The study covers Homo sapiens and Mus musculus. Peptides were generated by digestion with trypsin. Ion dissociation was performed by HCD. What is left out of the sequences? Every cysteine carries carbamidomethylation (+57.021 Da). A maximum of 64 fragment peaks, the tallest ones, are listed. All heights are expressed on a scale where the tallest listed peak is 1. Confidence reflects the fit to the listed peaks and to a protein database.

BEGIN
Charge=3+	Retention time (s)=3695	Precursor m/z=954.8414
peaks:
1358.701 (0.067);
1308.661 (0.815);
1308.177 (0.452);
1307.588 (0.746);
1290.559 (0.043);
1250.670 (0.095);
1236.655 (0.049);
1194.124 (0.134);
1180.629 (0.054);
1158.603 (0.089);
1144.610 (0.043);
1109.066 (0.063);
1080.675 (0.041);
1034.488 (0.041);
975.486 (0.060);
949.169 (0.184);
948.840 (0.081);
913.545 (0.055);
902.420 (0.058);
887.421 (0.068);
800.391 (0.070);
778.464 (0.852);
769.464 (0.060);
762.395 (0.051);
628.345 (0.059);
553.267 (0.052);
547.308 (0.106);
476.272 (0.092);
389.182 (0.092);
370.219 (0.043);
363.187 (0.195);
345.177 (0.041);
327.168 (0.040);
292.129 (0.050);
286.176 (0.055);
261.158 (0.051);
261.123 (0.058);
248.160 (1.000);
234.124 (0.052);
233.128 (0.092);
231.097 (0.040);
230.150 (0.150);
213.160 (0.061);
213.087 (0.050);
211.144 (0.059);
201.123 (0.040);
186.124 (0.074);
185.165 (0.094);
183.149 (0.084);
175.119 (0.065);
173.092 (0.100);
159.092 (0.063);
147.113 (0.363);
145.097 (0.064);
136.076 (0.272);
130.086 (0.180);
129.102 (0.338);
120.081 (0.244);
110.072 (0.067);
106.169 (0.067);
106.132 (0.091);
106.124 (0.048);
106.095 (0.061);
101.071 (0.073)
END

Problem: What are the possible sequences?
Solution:
#1 NVREATESFASDPILYRPVAVALDTK (99%)

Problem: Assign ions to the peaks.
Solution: 147.113 is y1 +K, 248.160 is y2 +T, 363.187 is y3 +D, 476.272 is y4 +L, 547.308 is y5 +A, 778.464 is y14²⁺, 370.219 is b3 +NVR, 800.391 is b7, 887.421 is b8 +S, 1034.488 is b9 +F, 553.267 is b10²⁺ +A, 1307.588 is b12 +SD, 975.486 is b17²⁺, 1109.066 is b20²⁺ +PVA, 1158.603 is b21²⁺ +V, 1194.124 is b22²⁺ +A, 1250.670 is b23²⁺ +L, 1308.177 is b24²⁺ +D, 1358.701 is b25²⁺ +T, 129.102 is y1-H2O, 130.086 is y1-NH3, 230.150 is y2-H2O, 345.177 is y3-H2O, 173.092 is y3-H2O²⁺, 769.464 is y14-H2O²⁺, 327.168 is b6-H2O²⁺, 1290.559 is b12-NH3, 186.124 is a2, 948.840 is precursor-H2O³⁺, 949.169 is precursor-NH3³⁺, 183.149 is PI-CO internal, 211.144 is PI internal, 213.087 is DP internal, 231.097 is TE internal, 120.081 is imm F, 136.076 is imm Y